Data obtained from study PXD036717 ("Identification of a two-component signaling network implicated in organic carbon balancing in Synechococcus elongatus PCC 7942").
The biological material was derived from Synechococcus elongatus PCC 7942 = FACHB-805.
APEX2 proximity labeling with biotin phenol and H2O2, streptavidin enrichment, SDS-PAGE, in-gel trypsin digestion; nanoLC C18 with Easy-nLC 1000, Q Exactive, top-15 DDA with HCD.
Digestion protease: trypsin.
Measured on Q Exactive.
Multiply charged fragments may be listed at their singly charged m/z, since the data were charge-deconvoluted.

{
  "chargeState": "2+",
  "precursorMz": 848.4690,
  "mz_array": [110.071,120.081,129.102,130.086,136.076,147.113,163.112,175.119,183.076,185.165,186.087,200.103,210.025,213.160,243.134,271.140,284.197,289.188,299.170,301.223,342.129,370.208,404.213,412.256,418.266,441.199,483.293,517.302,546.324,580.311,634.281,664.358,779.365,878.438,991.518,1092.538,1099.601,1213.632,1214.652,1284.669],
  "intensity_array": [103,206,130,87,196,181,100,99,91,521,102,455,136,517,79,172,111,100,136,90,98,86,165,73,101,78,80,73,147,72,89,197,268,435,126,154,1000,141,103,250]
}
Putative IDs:
- LVAQANPEDVLQTAVK, 99%
Calculated monoisotopic mass: 1694.9203 Da | Mass error: +1.9 ppm | Cleavages seen: 8 of 15 | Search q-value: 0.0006 | Stretches of unproven order: L1-V2, P7-L11, T13-V15
Fragment assignments: {"y1": 147.113, "y4": 418.266, "y5": 546.324, "y10": 1099.601, "y11": 1213.632, "y12": 1284.669, "b2": 213.160, "b3": 284.197, "b4": 412.256, "b5": 483.293, "y1-H2O": 129.102, "y1-NH3": 130.086, "b6-NH3": 580.311, "a2": 185.165, "internal-AN": 186.087, "internal-AQ": 200.103, "internal-AQA": 271.140, "internal-VAQ": 299.170, "internal-PED": 342.129, "internal-VAQA": 370.208, "internal-PEDV": 441.199}